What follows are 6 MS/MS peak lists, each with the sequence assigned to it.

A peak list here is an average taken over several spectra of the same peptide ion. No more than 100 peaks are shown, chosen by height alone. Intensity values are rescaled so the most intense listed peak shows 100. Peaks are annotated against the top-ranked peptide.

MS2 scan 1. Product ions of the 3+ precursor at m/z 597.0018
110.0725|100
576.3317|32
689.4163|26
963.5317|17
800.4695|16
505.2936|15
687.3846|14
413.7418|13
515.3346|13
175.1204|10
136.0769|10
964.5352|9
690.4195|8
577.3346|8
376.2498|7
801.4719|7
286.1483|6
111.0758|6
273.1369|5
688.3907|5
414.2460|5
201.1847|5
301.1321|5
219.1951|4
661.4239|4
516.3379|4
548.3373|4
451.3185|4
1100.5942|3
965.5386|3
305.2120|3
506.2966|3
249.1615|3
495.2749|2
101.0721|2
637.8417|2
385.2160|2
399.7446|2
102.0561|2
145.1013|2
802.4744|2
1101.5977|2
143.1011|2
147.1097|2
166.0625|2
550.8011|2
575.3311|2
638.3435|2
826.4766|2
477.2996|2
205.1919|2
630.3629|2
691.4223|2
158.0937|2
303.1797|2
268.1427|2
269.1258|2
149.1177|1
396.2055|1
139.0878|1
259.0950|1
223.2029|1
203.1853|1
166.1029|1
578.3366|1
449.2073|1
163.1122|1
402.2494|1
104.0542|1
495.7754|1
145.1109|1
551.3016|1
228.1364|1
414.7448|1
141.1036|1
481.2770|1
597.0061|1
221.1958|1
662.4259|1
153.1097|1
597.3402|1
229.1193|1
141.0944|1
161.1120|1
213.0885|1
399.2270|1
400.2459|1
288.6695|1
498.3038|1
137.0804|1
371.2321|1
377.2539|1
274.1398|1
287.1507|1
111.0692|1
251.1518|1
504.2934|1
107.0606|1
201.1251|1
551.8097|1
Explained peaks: Imm-Q (101.07), Imm-E (102.06), Imm-H (110.07), Imm-H isotope (111.08), Imm-Y (136.08), Imm-Y isotope (137.08), y1-NH3 (158.09), y1 (175.12), DL-CO internal (201.13), VQ internal (228.14), DL internal (229.12), IH internal (251.15), HY-CO internal (273.14), HY-CO internal isotope (274.14), y2-NH3 (286.15), y2-NH3 isotope (287.15), HY internal (301.13), y2 (303.18), tag ion (305.21), b1 (376.25), b1 isotope (377.25), GDLV internal (385.22), IGDL internal (399.23), y3 (402.25), b5 2+ (413.74), b5 2+ isotope (414.25), b5 2+ 2nd isotope (414.74), YIGD internal (449.21), a2 (477.30), b6 2+ (495.27), b6 2+ isotope (495.78), y4-NH3 (498.30), b2 (505.29), b2 isotope (506.30), y4 (515.33), y4 isotope (516.34), a3 (548.34), y9 2+ (550.80), y9 2+ isotope (551.30), y9 2+ 2nd isotope (551.81), b3 (576.33), b3 isotope (577.33), b3 2nd isotope (578.34), precursor 3+ (597.01), precursor 3+ isotope (597.34), y5 (630.36), b9 2+ (637.84), b9 2+ isotope (638.34), a4 (661.42), a4 isotope (662.43), y6 (687.38), y6 isotope (688.39), b4 (689.42), b4 isotope (690.42), b4 2nd isotope (691.42), y7 (800.47), y7 isotope (801.47), y7 2nd isotope (802.47), b5 (826.48), y8 (963.53), y8 isotope (964.54), y8 2nd isotope (965.54), y9 (1100.59), y9 isotope (1101.60)
Potential peptides:
1. [iTRAQ8plex]-AEAIHYIGDLVQR | 0.99
Modifications: an iTRAQ 8-plex tag on the N-terminus; Elemental formula: C73[13C]7H129N22[15N]O23; Calculated monoisotopic mass: 1787.9837 Da; Backbone bonds with an ion: 12 of 12; Residues whose order the peaks leave open: none

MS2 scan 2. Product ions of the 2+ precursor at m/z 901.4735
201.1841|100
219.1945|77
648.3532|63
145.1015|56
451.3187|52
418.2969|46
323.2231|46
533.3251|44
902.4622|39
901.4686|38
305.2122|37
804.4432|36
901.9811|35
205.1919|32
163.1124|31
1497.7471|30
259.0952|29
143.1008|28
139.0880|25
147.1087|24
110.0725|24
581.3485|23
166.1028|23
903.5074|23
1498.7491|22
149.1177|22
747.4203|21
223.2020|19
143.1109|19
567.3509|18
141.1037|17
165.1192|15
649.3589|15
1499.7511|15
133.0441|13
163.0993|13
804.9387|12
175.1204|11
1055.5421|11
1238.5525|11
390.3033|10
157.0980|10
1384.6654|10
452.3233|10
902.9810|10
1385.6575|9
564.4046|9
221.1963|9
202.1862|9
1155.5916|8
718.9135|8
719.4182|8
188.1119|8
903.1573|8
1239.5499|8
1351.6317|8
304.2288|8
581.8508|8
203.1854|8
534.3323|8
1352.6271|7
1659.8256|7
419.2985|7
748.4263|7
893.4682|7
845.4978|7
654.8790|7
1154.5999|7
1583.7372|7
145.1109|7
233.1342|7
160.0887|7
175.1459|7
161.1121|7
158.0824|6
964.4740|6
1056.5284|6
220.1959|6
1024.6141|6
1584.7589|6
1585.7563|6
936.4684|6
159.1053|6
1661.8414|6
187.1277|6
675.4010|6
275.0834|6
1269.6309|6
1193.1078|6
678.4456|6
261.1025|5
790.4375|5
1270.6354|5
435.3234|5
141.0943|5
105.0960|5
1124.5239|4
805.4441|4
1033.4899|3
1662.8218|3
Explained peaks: Imm-C(cam) (133.04), tag ion (305.21), a1 (390.30), b1 (418.30), b1 isotope (419.30), y1 (451.32), y1 isotope (452.32), b2 (533.33), b2 isotope (534.33), y2 (564.40), b3 (648.35), b3 isotope (649.36), y3 (678.45), a4 (719.42), b4 (747.42), b4 isotope (748.43), b5 (804.44), b5 isotope (805.44), precursor 2+ (901.47), precursor 2+ isotope (901.98), a6 (936.47), b6 (964.47), y6 (1055.54), y6 isotope (1056.53), y7 (1154.60), y7 isotope (1155.59), b8 (1238.55), b8 isotope (1239.55), y8 (1269.63), y8 isotope (1270.64), b9 (1351.63), b9 isotope (1352.63), y9 (1384.67), y9 isotope (1385.66)
Potential peptides:
1. [iTRAQ8plex]-IDDVGC[Carbamidomethyl]C[Carbamidomethyl]NLK[iTRAQ8plex] | 0.99
Modifications: an iTRAQ 8-plex tag on the N-terminus, carbamidomethylation on C6, carbamidomethylation on C7 and an iTRAQ 8-plex tag on K10; Elemental formula: C61[13C]14H128N20[15N]2O24S2; Calculated monoisotopic mass: 1800.9324 Da; Backbone bonds with an ion: 9 of 9; Residues whose order the peaks leave open: none

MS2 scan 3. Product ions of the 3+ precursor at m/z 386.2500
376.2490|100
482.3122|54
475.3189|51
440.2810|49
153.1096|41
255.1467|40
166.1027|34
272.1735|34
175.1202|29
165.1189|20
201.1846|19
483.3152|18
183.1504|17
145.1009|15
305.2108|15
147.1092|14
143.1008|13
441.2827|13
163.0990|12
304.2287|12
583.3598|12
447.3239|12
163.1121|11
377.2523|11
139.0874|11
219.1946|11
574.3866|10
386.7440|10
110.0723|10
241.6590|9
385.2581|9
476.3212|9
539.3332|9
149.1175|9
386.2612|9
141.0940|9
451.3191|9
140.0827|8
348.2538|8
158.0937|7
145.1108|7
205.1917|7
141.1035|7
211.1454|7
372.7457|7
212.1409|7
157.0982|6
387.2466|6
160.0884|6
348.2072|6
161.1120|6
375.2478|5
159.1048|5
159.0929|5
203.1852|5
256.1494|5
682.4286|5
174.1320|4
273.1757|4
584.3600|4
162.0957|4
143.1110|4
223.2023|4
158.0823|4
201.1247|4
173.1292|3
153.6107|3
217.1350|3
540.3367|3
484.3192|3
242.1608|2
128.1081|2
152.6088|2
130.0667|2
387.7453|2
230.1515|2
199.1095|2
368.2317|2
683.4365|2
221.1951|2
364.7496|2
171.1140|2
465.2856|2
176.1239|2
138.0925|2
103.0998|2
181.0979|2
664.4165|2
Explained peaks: y1-NH3 (158.09), TP-CO internal (171.11), VT-CO internal (173.13), y1 (175.12), y1 isotope (176.12), TP-H2O internal (181.10), PL-CO internal (183.15), TP internal (199.11), VT internal (201.12), PL internal (211.15), y4 2+ (241.66), y4 2+ isotope (242.16), y2-NH3 (255.15), y2-NH3 isotope (256.15), y2 (272.17), y2 isotope (273.18), tag ion (305.21), a1 (348.25), y3-NH3 (368.23), b1 (376.25), b1 isotope (377.25), a2 (447.32), y4-NH3 (465.29), b2 (475.32), b2 isotope (476.32), y4 (482.31), y4 isotope (483.32), y4 2nd isotope (484.32), b3 (574.39), y5 (583.36), y5 isotope (584.36), y6-H2O (664.42), y6 (682.43), y6 isotope (683.44)
Potential peptides:
1. [iTRAQ8plex]-AVVTPLPR | 0.99
Modifications: an iTRAQ 8-plex tag on the N-terminus; Elemental formula: C46[13C]7H93N14[15N]O13; Calculated monoisotopic mass: 1155.7282 Da; Backbone bonds with an ion: 6 of 7; Residues whose order the peaks leave open: P5-L6

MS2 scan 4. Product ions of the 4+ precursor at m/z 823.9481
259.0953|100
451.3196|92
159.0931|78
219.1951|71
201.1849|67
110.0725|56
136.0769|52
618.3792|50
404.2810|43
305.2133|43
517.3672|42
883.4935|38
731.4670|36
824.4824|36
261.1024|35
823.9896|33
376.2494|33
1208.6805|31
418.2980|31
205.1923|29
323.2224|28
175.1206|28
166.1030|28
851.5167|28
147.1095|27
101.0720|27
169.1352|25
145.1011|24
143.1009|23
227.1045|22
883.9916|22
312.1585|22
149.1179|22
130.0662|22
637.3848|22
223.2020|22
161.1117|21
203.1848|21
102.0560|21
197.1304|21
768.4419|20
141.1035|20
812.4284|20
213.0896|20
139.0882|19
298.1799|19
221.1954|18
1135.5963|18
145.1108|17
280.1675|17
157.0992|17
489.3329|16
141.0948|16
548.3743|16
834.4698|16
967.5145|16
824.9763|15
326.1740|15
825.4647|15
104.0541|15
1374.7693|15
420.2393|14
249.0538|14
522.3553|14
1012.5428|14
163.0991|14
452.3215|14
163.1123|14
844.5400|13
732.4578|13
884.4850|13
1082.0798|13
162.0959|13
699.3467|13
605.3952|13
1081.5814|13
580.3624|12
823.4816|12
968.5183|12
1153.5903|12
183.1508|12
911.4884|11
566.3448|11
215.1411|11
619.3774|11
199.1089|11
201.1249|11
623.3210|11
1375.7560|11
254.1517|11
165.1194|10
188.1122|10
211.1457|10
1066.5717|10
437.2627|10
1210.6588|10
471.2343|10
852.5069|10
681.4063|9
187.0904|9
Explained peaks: Imm-Q (101.07), Imm-E (102.06), Imm-M (104.05), Imm-H (110.07), Imm-Y (136.08), tag ion (305.21), b1 (376.25), y1 (451.32), y1 isotope (452.32), b2 (489.33), y2 (522.36), b3 (618.38), y3-H2O (619.38), y3 (637.38), b4 (731.47), b4 isotope (732.46), b5 (844.54), y10 (1374.77), y10 isotope (1375.76)
Potential peptides:
1. [iTRAQ8plex]-AIELLGTM[Oxidation]QGGYNIHPLIDALDDAK[iTRAQ8plex] | 0.85
2. something else | 0.15
Modifications: an iTRAQ 8-plex tag on the N-terminus, oxidation on M8 and an iTRAQ 8-plex tag on K25; Elemental formula: C132[13C]14H238N36[15N]2O45S; Calculated monoisotopic mass: 3291.7634 Da; Backbone bonds with an ion: 9 of 24; Residues whose order the peaks leave open: G6-H15, P16-D22

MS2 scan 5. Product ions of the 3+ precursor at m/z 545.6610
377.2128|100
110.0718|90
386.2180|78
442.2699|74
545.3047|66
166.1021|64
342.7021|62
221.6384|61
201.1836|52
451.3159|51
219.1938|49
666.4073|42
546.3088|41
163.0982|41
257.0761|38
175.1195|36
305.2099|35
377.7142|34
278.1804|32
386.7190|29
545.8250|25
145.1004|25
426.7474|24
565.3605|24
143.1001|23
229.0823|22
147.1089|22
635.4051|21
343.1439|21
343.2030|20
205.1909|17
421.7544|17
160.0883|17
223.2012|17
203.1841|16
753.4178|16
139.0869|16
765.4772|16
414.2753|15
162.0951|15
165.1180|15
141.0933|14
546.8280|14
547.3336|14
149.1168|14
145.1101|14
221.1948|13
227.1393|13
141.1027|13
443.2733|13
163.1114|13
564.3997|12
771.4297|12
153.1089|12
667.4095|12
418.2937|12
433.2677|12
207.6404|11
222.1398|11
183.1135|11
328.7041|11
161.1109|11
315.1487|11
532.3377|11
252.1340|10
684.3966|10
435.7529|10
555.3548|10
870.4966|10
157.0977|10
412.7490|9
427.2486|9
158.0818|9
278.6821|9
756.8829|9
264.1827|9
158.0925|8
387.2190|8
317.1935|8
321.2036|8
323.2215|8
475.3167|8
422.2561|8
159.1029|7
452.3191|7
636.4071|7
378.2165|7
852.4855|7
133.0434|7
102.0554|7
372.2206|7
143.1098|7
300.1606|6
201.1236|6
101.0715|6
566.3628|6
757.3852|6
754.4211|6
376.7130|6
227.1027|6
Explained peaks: Imm-E (102.06), Imm-H (110.07), VT-H2O internal (183.11), VT internal (201.12), b1 2+ (221.64), b1 2+ isotope (222.14), b2 2+ (278.18), b2 2+ isotope (278.68), tag ion (305.21), b3 2+ (342.70), b3 2+ isotope (343.20), b4-H2O 2+ (377.21), b4-H2O 2+ isotope (377.71), b4-H2O 2+ 2nd isotope (378.22), b4 2+ (386.22), b4 2+ isotope (386.72), SVVT internal (387.22), a1 (414.28), b5-H2O 2+ (426.75), b5-H2O 2+ isotope (427.25), b5 2+ (435.75), b1 (442.27), b1 isotope (443.27), y1 (451.32), y1 isotope (452.32), b2 (555.35), y2 (565.36), y2 isotope (566.36), y3 (666.41), y3 isotope (667.41), b3 (684.40), b4-H2O (753.42), b4-H2O isotope (754.42), y4 (765.48), b4 (771.43), b5-H2O (852.49), b5 (870.50)
Potential peptides:
1. [iTRAQ8plex]-HLESVVTNK[iTRAQ8plex] | 0.99
Modifications: an iTRAQ 8-plex tag on the N-terminus and an iTRAQ 8-plex tag on K9; Elemental formula: C58[13C]14H123N19[15N]2O21; Calculated monoisotopic mass: 1633.9613 Da; Backbone bonds with an ion: 8 of 8; Residues whose order the peaks leave open: none

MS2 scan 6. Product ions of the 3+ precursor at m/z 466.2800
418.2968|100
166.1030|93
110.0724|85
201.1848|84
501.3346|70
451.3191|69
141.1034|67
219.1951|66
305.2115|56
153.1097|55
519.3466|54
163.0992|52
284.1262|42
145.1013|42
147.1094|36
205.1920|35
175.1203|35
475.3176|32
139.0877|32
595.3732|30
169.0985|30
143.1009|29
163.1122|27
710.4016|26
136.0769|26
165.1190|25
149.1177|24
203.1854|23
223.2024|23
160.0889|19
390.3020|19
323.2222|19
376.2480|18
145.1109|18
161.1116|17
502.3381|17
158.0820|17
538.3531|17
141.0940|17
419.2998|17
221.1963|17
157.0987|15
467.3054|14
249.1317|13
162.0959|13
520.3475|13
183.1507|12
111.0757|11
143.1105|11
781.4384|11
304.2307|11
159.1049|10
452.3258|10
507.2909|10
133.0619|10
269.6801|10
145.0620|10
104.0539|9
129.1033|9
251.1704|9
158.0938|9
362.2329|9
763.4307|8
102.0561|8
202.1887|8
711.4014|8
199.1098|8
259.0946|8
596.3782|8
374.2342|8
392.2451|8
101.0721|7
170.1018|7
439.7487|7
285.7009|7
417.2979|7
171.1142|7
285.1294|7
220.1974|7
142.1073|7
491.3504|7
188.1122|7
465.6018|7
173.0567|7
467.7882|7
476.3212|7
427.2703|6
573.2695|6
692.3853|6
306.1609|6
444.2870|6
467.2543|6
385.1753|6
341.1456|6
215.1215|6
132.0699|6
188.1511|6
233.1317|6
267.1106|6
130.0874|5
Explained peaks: y2 2+ (269.68), PAD internal (284.13), PAD internal isotope (285.13), tag ion (305.21), PADG internal (341.15), TPAD internal (385.18), a1 (390.30), b1 (418.30), b1 isotope (419.30), y6 2+ (439.75), y1 (451.32), y1 isotope (452.33), a2 (491.35), b2-H2O (501.33), b2-H2O isotope (502.34), b2 (519.35), y2-H2O (520.35), y2 (538.35), y3 (595.37), y3 isotope (596.38), y4-H2O (692.39), y4 (710.40), y4 isotope (711.40), y5-H2O (763.43), y5 (781.44)
Potential peptides:
1. [iTRAQ8plex]-ITPADGSK[iTRAQ8plex] | 0.99
Modifications: an iTRAQ 8-plex tag on the N-terminus and an iTRAQ 8-plex tag on K8; Elemental formula: C47[13C]14H105N15[15N]2O19; Calculated monoisotopic mass: 1395.8183 Da; Backbone bonds with an ion: 7 of 7; Residues whose order the peaks leave open: none

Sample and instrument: The sample was obtained from Escherichia coli. The experiment used HCD for fragmentation.